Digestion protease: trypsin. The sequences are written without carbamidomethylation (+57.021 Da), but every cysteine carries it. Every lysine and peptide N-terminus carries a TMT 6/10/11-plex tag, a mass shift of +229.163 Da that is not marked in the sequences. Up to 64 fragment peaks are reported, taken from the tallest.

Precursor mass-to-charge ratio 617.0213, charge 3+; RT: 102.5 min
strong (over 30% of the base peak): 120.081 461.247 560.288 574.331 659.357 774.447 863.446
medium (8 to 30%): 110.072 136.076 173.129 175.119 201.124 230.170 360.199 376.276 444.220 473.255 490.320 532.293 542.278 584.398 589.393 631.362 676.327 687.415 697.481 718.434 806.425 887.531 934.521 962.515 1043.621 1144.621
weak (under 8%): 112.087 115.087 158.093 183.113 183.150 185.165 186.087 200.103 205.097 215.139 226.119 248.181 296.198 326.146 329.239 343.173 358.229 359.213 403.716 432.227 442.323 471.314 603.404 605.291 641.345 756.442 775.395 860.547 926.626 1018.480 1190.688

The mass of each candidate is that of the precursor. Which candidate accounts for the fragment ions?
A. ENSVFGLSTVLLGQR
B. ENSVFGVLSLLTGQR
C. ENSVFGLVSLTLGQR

The answer is B, ENSVFGVLSLLTGQR. Matches among the b and y ions: 10 for A, 16 for B and 13 for C.

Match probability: 0.99
Peak assignments: 175.119 (y_1); 360.199 (y_3); 461.247 (y_4); 574.331 (y_5); 687.415 (y_6); 774.447 (y_7); 887.531 (y_8); 1043.621 (y_10); 1190.688 (y_11); 359.213 (b_1); 473.255 (b_2); 560.288 (b_3); 659.357 (b_4); 806.425 (b_5); 863.446 (b_6); 962.515 (b_7); 158.093 (y_1-NH3); 343.173 (y_3-NH3); 444.220 (y_4-NH3); 756.442 (y_7-H2O); 542.278 (b_3-H2O); 641.345 (b_4-H2O); 1144.621 (b_9-H2O); 532.293 (a_3); 631.362 (a_4); 934.521 (a_7); 173.129 (int(LS-CO)); 183.113 (int(LS-H2O)); 186.087 (int(GQ)); 201.124 (int(LS)); 205.097 (int(FG)); 215.139 (int(LT)); 112.087 (Imm-R-NH3); 120.081 (Imm-F); 230.170 (tag ion)
Likely interfering peptide: QILLYEALGAAVPEFAHTPLILNK/5 at m/z 616.77, with 376.276 (y_1); 471.314 (b_2); 490.320 (y_2); 584.398 (b_3); 603.404 (y_3); 697.481 (b_4); 860.547 (b_5); 926.626 (y_6)